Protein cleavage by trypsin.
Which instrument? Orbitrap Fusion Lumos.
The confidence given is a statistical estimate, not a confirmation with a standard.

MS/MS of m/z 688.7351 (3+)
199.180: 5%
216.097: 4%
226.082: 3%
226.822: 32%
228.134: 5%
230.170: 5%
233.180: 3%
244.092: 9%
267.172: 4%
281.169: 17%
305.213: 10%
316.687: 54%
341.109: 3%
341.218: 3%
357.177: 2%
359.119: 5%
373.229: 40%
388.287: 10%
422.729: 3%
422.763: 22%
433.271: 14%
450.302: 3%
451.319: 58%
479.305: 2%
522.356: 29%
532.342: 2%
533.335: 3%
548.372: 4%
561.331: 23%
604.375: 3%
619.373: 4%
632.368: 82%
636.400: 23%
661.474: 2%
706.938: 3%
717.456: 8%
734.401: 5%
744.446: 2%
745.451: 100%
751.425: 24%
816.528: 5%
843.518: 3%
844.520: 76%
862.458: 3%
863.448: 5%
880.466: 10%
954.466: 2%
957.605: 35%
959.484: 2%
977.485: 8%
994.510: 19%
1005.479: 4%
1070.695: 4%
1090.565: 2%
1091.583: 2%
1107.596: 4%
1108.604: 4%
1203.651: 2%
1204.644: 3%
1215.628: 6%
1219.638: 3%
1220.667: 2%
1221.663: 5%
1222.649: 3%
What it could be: {"(tmtpro)-QQALVLINEDNAK(tmtpro)": "99%"}
Share of listed intensity explained: 71%
Measured neutral mass: 2063.183 Da
Order not fixed by the main ion series: none
Fragment annotation:
199.180: 5% ?
216.097: 4% internal NE-CO
226.082: 3% internal NE-H2O
226.822: 32% ?
228.134: 5% internal IN
230.170: 5% ?
233.180: 3% ?
244.092: 9% internal NE
267.172: 4% ?
281.169: 17% ?
305.213: 10% intact tag
316.687: 54% ?
341.109: 3% internal NED-H2O
341.218: 3% internal LIN
357.177: 2% internal INE
359.119: 5% internal NED
373.229: 40% ?
388.287: 10% ?
422.729: 3% ?
422.763: 22% ?
433.271: 14% b1
450.302: 3% ?
451.319: 58% y1
479.305: 2% ?
522.356: 29% y2
532.342: 2% ?
533.335: 3% a2
548.372: 4% ?
561.331: 23% b2
604.375: 3% a3
619.373: 4% y3-NH3
632.368: 82% b3
636.400: 23% y3
661.474: 2% ?
706.938: 3% ?
717.456: 8% a4
734.401: 5% y4-NH3
744.446: 2% ?
745.451: 100% b4
751.425: 24% y4
816.528: 5% a5
843.518: 3% ?
844.520: 76% b5
862.458: 3% y5-H2O
863.448: 5% y5-NH3
880.466: 10% y5
954.466: 2% ?
957.605: 35% b6
959.484: 2% ?
977.485: 8% y6-NH3
994.510: 19% y6
1005.479: 4% ?
1070.695: 4% b7
1090.565: 2% y7-NH3
1091.583: 2% ?
1107.596: 4% y7
1108.604: 4% y7 isotope
1203.651: 2% y8-NH3
1204.644: 3% ?
1215.628: 6% ?
1219.638: 3% ?
1220.667: 2% ?
1221.663: 5% ?
1222.649: 3% ?